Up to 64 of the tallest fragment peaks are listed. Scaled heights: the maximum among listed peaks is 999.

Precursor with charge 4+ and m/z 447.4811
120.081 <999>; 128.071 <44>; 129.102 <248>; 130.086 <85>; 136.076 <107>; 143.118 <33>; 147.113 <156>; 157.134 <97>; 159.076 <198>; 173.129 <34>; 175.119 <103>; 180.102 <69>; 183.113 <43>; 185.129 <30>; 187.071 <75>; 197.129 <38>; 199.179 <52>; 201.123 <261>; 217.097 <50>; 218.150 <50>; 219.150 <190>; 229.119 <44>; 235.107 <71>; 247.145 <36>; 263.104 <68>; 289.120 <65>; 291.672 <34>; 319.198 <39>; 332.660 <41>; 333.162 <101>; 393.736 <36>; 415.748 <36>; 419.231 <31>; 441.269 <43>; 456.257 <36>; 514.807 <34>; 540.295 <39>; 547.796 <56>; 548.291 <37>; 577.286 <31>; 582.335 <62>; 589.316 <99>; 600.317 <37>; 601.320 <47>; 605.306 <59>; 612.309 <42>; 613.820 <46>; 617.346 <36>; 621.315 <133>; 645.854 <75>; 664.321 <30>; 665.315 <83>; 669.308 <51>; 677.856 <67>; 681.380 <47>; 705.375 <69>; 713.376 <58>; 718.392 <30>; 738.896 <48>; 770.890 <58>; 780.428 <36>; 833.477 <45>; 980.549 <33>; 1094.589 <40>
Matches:
* VFDAIM[Oxidation]NFKKEETAK (prob. 99%)
Elemental formula: C80H127N19O25S | Monoisotopic mass: 1785.8971 Da | Mass error: -1.0 ppm | Backbone bonds with an ion: 12 of 14 | From protein: Elongation factor 2 (EEF2, P13639) | Location: 300-314 | Taxon: Homo sapiens | Neutral mass: 1785.895 Da | Residues whose order the peaks leave open: V1-F2
Fragment ions: 120.081 [F immonium], 129.102 [y1-H2O], 130.086 [y1-NH3], 147.113 [y1], 157.134 [internal-AI-CO], 159.076 [internal-DA-CO], 185.129 [internal-AI], 187.071 [internal-DA], 201.123 [y2-NH3], 218.150 [y2], 219.150 [a2], 235.107 [internal-FD-CO], 247.145 [b2], 263.104 [internal-FD], 319.198 [y3], 547.796 [y9^2], 577.286 [y5], 589.316 [y10-CH4SO^2], 612.309 [y10-H2O^2], 621.315 [y10^2], 645.854 [y11-CH4SO^2], 677.856 [y11^2], 681.380 [y12-CH4SO^2], 705.375 [y6], 713.376 [y12^2], 770.890 [y13^2], 833.477 [y7], 980.549 [y8], 1094.589 [y9]

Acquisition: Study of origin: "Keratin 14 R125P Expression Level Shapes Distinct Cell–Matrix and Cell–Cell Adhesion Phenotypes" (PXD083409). Material from Homo sapiens was analysed. Recorded for this sample: material: integrin adhesion complexes from keratinocytes; time: 72 h culture; extract: DTBP-crosslinked integrin adhesion complex isolation, in-gel trypsin digestion. The peptides come from proteins digested with trypsin. What were the spectra measured on? Q Exactive HF.